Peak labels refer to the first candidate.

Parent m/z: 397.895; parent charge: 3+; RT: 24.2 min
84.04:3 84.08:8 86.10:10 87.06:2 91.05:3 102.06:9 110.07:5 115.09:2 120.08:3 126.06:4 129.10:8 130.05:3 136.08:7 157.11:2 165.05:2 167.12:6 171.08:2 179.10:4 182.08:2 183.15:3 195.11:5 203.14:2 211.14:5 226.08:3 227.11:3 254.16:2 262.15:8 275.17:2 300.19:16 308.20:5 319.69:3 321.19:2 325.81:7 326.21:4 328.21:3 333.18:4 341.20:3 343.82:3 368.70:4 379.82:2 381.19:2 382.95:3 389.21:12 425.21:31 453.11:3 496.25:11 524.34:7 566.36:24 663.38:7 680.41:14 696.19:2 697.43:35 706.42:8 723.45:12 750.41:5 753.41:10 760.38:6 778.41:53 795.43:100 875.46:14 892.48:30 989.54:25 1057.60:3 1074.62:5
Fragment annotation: 86.10 = immonium L/I, 87.06 = immonium N, 167.12 = internal-PP-CO, 183.15 = internal-PL-CO, 195.11 = internal-PP, 203.14 = y2, 211.14 = internal-PL, 254.16 = b2, 275.17 = b4-NH3++, 300.19 = y3, 308.20 = internal-PPL, 389.21 = b6-H2O++, 566.36 = b4, 663.38 = b5-NH3, 680.41 = b5, 778.41 = b6-NH3, 795.43 = b6, 875.46 = b7-NH3, 892.48 = b7, 989.54 = b8
First choice: RPRRNDPPLA
Assignment confidence: high, 99%
Lower-ranked matches: none
PTMs: none
Elemental formula: C50H86N20O14
Monoisotopic mass: 1190.6632 Da
Backbone bonds with an ion: 6 of 9
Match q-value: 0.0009
Protein: H(+)/Cl(-) exchange transporter 3 (CLCN3, P51790)
Position in protein: 659-668
Organism: Homo sapiens
Observed mass: 1190.663 Da
Order not fixed by the main ion series: R1-P2, L9-A10

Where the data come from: Sampled organism(s): Homo sapiens. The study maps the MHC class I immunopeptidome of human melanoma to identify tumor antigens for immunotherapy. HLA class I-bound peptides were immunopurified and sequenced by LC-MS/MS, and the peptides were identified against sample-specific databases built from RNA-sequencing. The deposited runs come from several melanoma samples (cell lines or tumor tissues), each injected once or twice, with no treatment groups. Keep in mind that nobody digested this sample with a protease before measuring it. Measured on orbitrap.